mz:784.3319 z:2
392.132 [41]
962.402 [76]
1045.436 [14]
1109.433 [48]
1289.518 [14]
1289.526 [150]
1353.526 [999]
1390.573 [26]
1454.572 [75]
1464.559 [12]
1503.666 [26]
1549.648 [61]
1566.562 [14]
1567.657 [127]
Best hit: ITPM[+15.9949]M[+15.9949]PETEDSER 90%
Modified residues: oxidation on M4 and oxidation on M5 | Formula: C62H102N16O27S2 | Mass error: -3.1 ppm | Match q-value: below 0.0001 | From protein: Vitellogenin 3, phosvitinless (vtg3, A0A6P6KWK8) | Residues: 925-937 | Measured neutral mass: 1566.649 Da | Order not shown by the fragments: P3-M4, P6-R13
Assigned peaks: 1353.526 is y11, 1289.526 is y11-CH4SO, 1567.657 is prec, 962.402 is y8, 1454.572 is y12, 1109.433 is y9, 392.132 is internal PM[+15.9949]M[+15.9949], 1390.573 is y12-CH4SO

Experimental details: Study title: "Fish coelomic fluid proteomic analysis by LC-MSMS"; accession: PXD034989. The digesting enzyme was trypsin. MS instrument: timsTOF Pro.